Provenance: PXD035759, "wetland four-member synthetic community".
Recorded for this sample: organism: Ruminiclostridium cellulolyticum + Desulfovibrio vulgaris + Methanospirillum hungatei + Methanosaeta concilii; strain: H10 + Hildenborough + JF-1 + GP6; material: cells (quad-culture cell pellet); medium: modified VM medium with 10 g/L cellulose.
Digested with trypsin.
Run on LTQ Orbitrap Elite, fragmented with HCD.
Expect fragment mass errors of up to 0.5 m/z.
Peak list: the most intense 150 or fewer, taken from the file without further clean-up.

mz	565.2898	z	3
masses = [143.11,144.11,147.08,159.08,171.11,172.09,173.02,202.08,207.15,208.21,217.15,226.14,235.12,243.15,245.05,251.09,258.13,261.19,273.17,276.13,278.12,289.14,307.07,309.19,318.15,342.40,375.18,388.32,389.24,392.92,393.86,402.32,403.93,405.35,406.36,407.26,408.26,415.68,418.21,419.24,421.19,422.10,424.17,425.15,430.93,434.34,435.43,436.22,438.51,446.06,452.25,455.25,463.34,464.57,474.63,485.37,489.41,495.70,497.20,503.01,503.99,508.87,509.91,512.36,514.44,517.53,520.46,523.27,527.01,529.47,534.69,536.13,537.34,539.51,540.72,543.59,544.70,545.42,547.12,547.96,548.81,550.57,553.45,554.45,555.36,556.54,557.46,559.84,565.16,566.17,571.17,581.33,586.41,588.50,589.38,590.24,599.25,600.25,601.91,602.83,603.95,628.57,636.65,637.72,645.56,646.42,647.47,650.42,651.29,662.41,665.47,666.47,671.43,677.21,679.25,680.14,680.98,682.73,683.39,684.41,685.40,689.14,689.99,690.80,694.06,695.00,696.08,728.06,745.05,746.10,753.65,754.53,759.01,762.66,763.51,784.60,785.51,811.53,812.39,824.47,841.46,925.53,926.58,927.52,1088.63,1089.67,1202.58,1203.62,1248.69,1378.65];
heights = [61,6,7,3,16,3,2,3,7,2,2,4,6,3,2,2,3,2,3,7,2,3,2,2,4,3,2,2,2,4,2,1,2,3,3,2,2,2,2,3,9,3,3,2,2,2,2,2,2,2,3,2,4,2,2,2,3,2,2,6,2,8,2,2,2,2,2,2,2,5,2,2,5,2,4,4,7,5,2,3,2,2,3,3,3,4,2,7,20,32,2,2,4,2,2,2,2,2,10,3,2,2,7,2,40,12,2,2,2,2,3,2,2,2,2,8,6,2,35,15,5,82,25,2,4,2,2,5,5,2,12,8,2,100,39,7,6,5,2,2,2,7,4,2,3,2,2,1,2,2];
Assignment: GLFSSNYNKPGPGVEK - 99%
Modified residues: none
Molecular formula: C76H116N20O24
Monoisotopic mass: 1692.8471 Da
Matched intensity: 49%
Backbone bonds with an ion: 11 of 15
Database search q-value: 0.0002
Source protein: Uncharacterized protein (Ccel_1974, B8I3H9)
Organism: Ruminiclostridium cellulolyticum
Stretches of unproven order: G1-L2, G11-V14
Labelled peaks:
* 143.11 = a2
* 147.08 = y1
* 171.11 = b2
* 258.13 = y2-H2O
* 276.13 = y2
* 318.15 = b3
* 405.35 = b4
* 463.34 = y9²⁺
* 508.87 = y14³⁺
* 586.41 = y6
* 601.91 = y11²⁺
* 645.56 = y12²⁺
* 680.14 = y13-H2O²⁺
* 683.39 = y7
* 684.41 = y7 iso1
* 689.14 = y13²⁺
* 753.65 = y14-H2O²⁺
* 762.66 = y14²⁺
* 811.53 = y8
* 812.39 = y8 iso1
* 925.53 = y9
* 926.58 = y9 iso1
* 1088.63 = y10
* 1089.67 = y10 iso1